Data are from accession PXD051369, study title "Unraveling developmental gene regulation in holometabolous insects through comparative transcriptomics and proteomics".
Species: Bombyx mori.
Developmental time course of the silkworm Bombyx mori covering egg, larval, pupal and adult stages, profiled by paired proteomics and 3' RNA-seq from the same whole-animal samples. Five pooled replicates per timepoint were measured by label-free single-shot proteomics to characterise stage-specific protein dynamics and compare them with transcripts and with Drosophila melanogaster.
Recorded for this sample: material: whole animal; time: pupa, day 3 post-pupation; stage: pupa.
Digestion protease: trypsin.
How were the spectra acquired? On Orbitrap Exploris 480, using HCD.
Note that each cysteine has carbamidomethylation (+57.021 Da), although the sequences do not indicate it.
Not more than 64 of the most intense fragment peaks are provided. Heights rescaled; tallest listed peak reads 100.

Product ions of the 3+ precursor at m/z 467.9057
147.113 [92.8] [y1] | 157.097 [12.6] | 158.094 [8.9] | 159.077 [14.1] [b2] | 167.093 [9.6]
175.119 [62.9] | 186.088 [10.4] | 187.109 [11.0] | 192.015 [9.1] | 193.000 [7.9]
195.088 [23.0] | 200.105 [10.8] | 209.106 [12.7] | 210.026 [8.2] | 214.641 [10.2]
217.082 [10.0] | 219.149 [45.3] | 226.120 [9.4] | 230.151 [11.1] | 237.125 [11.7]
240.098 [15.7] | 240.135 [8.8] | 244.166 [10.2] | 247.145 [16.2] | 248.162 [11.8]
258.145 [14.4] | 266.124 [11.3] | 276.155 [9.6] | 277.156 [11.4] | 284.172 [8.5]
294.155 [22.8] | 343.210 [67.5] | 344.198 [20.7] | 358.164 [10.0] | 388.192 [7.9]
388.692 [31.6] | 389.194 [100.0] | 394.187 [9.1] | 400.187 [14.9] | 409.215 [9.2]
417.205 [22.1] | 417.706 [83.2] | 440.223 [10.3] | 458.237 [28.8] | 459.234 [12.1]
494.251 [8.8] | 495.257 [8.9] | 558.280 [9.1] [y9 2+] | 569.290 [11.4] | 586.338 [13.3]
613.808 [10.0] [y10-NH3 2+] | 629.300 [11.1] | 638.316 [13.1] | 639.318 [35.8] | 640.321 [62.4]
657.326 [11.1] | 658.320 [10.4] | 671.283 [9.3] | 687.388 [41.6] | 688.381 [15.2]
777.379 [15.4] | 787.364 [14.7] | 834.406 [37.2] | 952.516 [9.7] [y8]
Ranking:
1) TGQYSEDKAFKK (fairly high)
Explained intensity: 10% | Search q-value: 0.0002 | Source protein: Antennal binding protein (100134928, Q2F5L4) | Measured neutral mass: 1400.695 Da | Residues whose order the peaks leave open: T1-G2, S5-K11